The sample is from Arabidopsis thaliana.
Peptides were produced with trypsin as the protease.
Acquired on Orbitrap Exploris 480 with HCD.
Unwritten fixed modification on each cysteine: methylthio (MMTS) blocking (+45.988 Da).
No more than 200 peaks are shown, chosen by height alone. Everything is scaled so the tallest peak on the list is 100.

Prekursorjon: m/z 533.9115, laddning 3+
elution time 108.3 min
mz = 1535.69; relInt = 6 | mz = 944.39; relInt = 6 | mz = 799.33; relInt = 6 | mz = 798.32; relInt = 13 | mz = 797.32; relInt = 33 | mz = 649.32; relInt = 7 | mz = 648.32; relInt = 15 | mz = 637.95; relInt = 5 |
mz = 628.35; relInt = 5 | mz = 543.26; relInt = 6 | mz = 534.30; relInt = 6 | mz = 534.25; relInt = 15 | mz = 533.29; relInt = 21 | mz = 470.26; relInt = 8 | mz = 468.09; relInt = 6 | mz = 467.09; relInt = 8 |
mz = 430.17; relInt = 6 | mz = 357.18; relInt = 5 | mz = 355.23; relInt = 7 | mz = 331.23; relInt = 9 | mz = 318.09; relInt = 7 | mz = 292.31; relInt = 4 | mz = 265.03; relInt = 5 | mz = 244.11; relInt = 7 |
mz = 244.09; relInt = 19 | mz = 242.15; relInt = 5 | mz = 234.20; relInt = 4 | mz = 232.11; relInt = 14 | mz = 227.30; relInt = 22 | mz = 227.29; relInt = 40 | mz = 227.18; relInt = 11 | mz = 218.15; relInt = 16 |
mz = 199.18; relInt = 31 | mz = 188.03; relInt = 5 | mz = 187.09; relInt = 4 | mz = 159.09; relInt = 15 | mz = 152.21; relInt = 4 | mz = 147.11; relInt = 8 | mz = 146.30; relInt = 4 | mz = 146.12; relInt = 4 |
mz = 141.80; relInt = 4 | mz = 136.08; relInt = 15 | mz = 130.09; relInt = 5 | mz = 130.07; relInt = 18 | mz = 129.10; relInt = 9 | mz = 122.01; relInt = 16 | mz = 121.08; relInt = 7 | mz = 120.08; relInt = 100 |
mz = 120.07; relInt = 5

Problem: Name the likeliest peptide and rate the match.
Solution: LIQDWFCN(+0.98)SDIAK
Reliability: 0.95
Other contenders: nothing close

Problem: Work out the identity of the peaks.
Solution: 120.08 [immonium F], 121.08 [immonium F+i], 129.10 [y1-H2O], 130.09 [y1-NH3], 147.11 [y1], 159.09 [immonium W], 199.18 [a2], 218.15 [y2], 227.18 [b2], 242.15 [internal IQ], 244.09 [internal QD], 265.03 [internal CN(+0.98)], 318.09 [internal N(+0.98)SD], 331.23 [y3], 355.23 [b3], 357.18 [internal IQD], 430.17 [internal QDW], 467.09 [internal CN(+0.98)SD], 470.26 [b4], 543.26 [internal IQDW], 648.32 [y6], 649.32 [y6+i], 797.32 [y7], 798.32 [y7+i], 799.33 [y7+2i], 944.39 [y8]

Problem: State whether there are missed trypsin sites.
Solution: It has none.

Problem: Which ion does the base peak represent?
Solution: What appears at m/z 120.08 is immonium F, namely the immonium ion of phenylalanine.

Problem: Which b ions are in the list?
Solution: b2, b3 and b4.

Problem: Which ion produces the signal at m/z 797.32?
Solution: The ion observed at m/z 797.32 is y7. It represents the last 7 residues (CNSDIAK), charge 1+.